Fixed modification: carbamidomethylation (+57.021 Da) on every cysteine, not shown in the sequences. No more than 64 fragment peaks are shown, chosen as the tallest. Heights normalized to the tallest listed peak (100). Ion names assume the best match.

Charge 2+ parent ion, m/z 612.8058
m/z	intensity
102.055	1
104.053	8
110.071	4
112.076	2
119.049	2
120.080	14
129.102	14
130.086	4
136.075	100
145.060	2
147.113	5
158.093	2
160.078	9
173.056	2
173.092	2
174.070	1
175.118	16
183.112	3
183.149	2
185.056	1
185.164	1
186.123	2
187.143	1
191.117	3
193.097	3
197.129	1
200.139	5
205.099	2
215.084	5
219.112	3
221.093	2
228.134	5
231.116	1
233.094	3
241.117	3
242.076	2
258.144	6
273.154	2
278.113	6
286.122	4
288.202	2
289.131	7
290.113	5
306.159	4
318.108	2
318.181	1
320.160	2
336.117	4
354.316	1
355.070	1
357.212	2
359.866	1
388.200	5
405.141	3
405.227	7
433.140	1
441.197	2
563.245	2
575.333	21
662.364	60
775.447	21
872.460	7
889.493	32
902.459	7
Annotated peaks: 175.118 (y1 +R), 306.159 (y2 +M), 405.227 (y3 +V), 575.333 (y5 +GI), 662.364 (y6 +S), 775.447 (y7 +L), 889.493 (y8 +N), 173.056 (b2 +DG), 336.117 (b3 +Y), 563.245 (b5 +NL), 158.093 (y1-NH3), 289.131 (y2-NH3), 388.200 (y3-NH3), 872.460 (y8-NH3), 318.108 (b3-H2O), 145.060 (a2), 193.097 (int. GY-CO), 200.139 (int. NL-CO), 221.093 (int. GY), 228.134 (int. NL), 231.116 (int. VM), 258.144 (int. LSG), 278.113 (int. YN), 357.212 (int. SGIV), 104.053 (imm(M)), 136.075 (imm(Y))
ID: DGYNLSGIVMR 99%
PTMs: none; Formula: C52H85N15O17S; Calculated mass: 1223.5969 Da; Mass error: +0.2 ppm; Bonds covered: 8 of 10; Protein match: HAMP domain-containing protein (HMPREF9195_00370, A0AA87NNC3); Location: 467-477; Observed mass: 1223.597 Da

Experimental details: Experimental condition: material: cell pellet. Proteolysis: trypsin. Acquired on Q Exactive.